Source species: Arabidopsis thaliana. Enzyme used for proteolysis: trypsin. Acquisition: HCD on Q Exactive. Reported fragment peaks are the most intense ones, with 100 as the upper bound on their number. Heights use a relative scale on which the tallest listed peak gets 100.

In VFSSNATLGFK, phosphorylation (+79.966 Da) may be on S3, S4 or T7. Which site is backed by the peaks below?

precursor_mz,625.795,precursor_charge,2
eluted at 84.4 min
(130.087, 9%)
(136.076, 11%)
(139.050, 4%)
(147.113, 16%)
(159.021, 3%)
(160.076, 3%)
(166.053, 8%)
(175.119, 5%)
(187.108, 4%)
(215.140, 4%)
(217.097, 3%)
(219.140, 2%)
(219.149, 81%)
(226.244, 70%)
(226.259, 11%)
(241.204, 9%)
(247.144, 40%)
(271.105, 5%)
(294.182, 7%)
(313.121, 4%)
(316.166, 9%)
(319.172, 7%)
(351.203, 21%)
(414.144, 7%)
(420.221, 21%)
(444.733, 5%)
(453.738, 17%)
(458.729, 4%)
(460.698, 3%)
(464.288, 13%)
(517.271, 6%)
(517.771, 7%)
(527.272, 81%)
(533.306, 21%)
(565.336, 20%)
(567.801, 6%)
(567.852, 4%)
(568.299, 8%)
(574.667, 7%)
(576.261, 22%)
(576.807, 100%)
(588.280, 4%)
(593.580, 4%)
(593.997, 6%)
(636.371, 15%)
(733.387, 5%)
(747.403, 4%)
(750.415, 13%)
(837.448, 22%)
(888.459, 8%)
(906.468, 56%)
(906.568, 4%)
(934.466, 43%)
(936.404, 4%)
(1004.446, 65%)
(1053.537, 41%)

With the modification at S3, the peptide reads VFS[Phospho]SNATLGFK. Judged by b3 at 414.144 and y8 at 837.448, the fit is to S3 and not to S4. Modification at S3 explains y5 at 565.336, y6 at 636.371 and y8 at 837.448; modification at T7 does not.

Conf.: 99%
Fragment ions: 576.807 [parent-H3PO4++], 527.272 [y10-H3PO4++], 219.149 [a2], 1004.446 [y9], 906.468 [y9-H3PO4], 1053.537 [y10-H3PO4], 247.144 [b2], 837.448 [y8], 576.261 [y10++], 351.203 [y3], 565.336 [y5], 453.738 [y9-H3PO4++], 147.113 [y1], 636.371 [y6], 464.288 [y4], 750.415 [y7], 130.087 [y1-NH3], 316.166 [b3-H3PO4], 294.182 [y2], 414.144 [b3], 733.387 [y7-NH3], 588.280 [b6-H3PO4], 215.140 [internal TL]